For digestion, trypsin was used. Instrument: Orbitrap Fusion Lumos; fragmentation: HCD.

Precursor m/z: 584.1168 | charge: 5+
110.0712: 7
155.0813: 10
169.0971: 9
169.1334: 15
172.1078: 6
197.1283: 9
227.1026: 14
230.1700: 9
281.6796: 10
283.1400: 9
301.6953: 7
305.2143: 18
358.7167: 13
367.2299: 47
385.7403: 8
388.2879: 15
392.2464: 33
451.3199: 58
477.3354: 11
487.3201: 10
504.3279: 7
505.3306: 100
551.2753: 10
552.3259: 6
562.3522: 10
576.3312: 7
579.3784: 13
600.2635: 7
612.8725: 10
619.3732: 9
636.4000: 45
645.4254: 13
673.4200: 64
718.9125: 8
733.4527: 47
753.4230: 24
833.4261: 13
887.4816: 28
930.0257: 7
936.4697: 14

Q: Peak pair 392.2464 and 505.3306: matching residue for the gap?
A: The gap equals 113.0842 and corresponds to leucine or isoleucine (L/I), which has a residue mass of 113.0841.

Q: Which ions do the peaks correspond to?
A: {"155.0813": "int. PG", "169.0971": "int. PA", "169.1334": "int. PV-CO", "197.1283": "int. PV", "281.6796": "y2-NH3 2+", "283.1400": "int. PGQ", "305.2143": "whole tag", "358.7167": "y4-NH3 2+", "367.2299": "y4 2+", "392.2464": "b1", "451.3199": "y1", "477.3354": "a2", "487.3201": "b2-H2O", "505.3306": "b2", "552.3259": "int. PVAQR", "562.3522": "y2-NH3", "579.3784": "y2", "612.8725": "b9 2+", "619.3732": "y3-NH3", "636.4000": "y3", "645.4254": "a4", "673.4200": "b4", "718.9125": "b11 2+", "733.4527": "y4", "753.4230": "b12-H3PO4 2+", "887.4816": "b16-H3PO4 2+", "936.4697": "b16 2+"}

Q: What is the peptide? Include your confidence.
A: [TMTpro]-SLPAPVAQRPDS[Phospho]PGGGLQAPGQK[TMTpro]
Confidence in the match: 99%

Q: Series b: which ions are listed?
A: b1, b2, b4, b9, b11 and b16.

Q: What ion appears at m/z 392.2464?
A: Ion b1 is the peak at m/z 392.2464: the first residue (S), charge 1+.